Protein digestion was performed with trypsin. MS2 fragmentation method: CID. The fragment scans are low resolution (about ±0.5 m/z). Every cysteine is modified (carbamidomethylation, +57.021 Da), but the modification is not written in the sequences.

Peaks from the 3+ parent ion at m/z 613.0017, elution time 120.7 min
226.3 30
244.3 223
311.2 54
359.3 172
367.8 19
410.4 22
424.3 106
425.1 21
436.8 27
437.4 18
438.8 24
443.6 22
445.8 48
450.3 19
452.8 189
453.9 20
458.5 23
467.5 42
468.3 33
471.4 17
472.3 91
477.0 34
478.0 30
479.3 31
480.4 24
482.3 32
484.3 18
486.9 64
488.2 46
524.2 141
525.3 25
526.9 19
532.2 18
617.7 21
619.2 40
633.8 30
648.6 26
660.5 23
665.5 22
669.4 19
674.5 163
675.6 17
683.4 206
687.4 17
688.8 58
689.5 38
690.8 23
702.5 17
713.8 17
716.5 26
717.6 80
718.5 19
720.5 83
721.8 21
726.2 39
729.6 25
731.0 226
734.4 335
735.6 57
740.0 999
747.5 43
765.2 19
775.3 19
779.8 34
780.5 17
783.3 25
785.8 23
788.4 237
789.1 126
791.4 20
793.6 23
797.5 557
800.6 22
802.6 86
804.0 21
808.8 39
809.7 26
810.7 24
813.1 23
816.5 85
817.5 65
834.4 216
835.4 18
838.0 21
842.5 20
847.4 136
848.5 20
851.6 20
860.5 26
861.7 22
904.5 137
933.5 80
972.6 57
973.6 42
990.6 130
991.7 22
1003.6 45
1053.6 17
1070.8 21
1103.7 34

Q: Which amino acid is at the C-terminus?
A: The residue is lysine (K).

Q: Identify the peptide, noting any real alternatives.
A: HDGTLPIIGVNTFIDPK (prob. 0.99)

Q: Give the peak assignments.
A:
- 740.0: b14^2
- 797.5: b15^2
- 734.4: b7
- 788.4: b15-H2O^2
- 731.0: b14-H2O^2
- 244.3: y2
- 834.4: y7
- 683.4: b13^2
- 452.8: b9^2
- 359.3: y3
- 674.5: b13-H2O^2
- 524.2: b5
- 904.5: b9
- 847.4: b8
- 990.6: y9
- 424.3: b8^2
- 472.3: y4
- 816.5: y7-H2O
- 720.5: y6
- 933.5: y8
- 1003.6: b10
- 467.5: y8^2
- 1103.7: y10
- 525.3: b5+i
- 991.7: y9+i
- 848.5: b8+i
- 835.4: y7+i

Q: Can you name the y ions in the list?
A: y2, y3, y4, y6, y7, y8, y9 and y10.

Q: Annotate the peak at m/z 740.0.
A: m/z 740.0 corresponds to b14^2, i.e. the first 14 residues (HDGTLPIIGVNTFI), charge 2+.

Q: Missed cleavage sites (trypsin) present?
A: Missed sites: 0.